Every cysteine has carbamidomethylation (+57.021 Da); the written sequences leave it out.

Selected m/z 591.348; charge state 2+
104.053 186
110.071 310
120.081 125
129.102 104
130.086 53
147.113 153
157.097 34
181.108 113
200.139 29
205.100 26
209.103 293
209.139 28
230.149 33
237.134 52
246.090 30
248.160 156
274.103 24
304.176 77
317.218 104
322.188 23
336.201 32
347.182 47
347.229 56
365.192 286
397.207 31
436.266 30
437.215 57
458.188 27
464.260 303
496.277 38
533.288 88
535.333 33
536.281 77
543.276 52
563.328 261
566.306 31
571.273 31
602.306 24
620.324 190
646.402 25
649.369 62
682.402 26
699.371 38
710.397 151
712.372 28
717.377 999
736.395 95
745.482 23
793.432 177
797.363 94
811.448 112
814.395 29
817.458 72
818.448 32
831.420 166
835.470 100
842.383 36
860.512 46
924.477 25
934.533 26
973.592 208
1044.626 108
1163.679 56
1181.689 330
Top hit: HALDVLSVVTK - firm
PTMs: none; Monoisotopic mass: 1180.6816 Da; Cleavages seen: 10 of 10; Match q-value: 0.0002; Observed mass: 1180.681 Da
Peaks accounted for: prec = 1181.69, Imm-H = 110.07, b2 = 209.10, y9 = 973.59, y2 = 248.16, y1 = 147.11, a2 = 181.11, y10 = 1044.63, y1-18 = 129.10, b8 = 835.47, b7 = 736.40, b3-18 = 304.18, b5 = 536.28, b8-18 = 817.46, b6 = 649.37, b4 = 437.22, y3 = 347.23, y1-17 = 130.09, y8 = 860.51, y2-18 = 230.15, b9 = 934.53, y7 = 745.48, b3 = 322.19
Looks chimeric with: NLHVVFTMNPSSEGLK (3+, m/z 591.64): y3 = 317.22, b3 = 365.19, b4 = 464.26, b5 = 563.33, y6 = 620.32, b6 = 710.40, y7 = 717.38, b7 = 811.45, y8 = 831.42

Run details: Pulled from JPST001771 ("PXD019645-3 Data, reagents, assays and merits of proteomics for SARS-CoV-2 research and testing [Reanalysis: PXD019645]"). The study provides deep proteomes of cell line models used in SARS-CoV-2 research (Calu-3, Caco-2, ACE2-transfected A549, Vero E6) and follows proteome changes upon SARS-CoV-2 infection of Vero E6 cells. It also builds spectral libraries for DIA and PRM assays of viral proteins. Experimental condition: material: cells. Cleavage enzyme: trypsin. Instrument: Orbitrap Fusion Lumos.